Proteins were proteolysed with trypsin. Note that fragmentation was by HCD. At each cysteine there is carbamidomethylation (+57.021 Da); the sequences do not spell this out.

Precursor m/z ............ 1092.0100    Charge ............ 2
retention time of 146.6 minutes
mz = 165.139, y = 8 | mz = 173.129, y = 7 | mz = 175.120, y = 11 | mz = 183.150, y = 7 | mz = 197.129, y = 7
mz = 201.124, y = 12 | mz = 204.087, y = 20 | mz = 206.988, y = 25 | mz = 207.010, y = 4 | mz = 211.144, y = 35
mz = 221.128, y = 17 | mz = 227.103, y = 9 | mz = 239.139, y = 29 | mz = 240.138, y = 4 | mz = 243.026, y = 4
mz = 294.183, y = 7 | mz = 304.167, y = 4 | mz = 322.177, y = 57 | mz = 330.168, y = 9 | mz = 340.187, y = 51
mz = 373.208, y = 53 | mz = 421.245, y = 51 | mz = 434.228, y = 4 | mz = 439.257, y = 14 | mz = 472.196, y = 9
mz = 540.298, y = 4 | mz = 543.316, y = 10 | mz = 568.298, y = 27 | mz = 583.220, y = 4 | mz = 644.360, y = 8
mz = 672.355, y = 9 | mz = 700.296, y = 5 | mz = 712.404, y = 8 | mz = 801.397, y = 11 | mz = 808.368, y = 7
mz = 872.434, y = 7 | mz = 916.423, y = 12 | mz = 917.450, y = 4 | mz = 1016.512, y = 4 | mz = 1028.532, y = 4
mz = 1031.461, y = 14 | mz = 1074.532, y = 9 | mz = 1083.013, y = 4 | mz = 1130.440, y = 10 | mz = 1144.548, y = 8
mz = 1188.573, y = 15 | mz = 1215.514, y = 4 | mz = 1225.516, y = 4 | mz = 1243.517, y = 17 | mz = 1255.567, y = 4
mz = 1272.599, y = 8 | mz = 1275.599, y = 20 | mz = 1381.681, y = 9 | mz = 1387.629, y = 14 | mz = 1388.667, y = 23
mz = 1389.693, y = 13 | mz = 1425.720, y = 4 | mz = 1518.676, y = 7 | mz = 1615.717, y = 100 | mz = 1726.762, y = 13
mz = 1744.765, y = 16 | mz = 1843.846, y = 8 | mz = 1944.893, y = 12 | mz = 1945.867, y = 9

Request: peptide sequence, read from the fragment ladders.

From precursor m/z 1092.0100 and charge 2+, the neutral mass comes to 2182.005 Da.

y series from the C-terminal end, starting value H2O + H+ (19.018):
y? 373.208: +354.190 = an unread stretch
y? 543.316: +170.108 = tentatively A + V, or G + L/I, order unknown
y? 672.355: +129.039 = E
y? 801.397: +129.042 = E
y? 916.423: +115.026 = D
y? 1031.461: +115.038 = D
y? 1144.548: +113.087 = L/I
y? 1272.599: +128.051 = Q
y? 1387.629: +115.030 = D
y? 1518.676: +131.047 = M
y? 1615.717: +97.041 = P
y? 1744.765: +129.048 = E
y? 1843.846: +99.081 = V
y? 1944.893: +101.047 = T
The gap from the last y ion to the whole peptide (MH+) is 238.12, which corresponds to tentatively H + T, order unknown

Stepping through the b ions from the N-terminus, beginning from a proton (1.007):
b? 239.139: +238.132 = an unread stretch
b? 340.187: +101.048 = T
b? 439.257: +99.070 = V
b? 568.298: +129.041 = E

That gives [gap 238.132]TVEPMDQLDDEE[gap 170.108][gap 354.190]; these steps do not settle the rest. Mass does not tell L from I, so L stands for either.

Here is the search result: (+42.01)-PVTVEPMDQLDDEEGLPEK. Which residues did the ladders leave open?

Gap 238.132 -> (+42.01)-PV (238.132)
Gap 170.108 -> GL (170.106)
Gap 354.190 -> PEK (354.190)
Whole peptide: calculated 2181.999 Da, measured 2182.005.

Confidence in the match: 99%
Matched peaks:
mz,ion
1615.717,y14
322.177,b3-18
373.208,y3
421.245,b4-18
340.187,b3
211.144,a2
239.139,b2
568.298,b5
221.128,b2-18
1744.765,y15
439.257,b4
1387.629,y12
1031.461,y9
1726.762,y15-18
201.124,VT internal
1944.893,y17
916.423,y8
801.397,y7
543.316,y5
330.168,TVE internal
672.355,y6
227.103,EP internal
1272.599,y11
1144.548,y10
1843.846,y16
808.368,y14(2+)
173.129,VT-28 internal
1518.676,y13
700.296,PMDQLD internal
1255.567,y11-17
1083.013,prec-18(2+)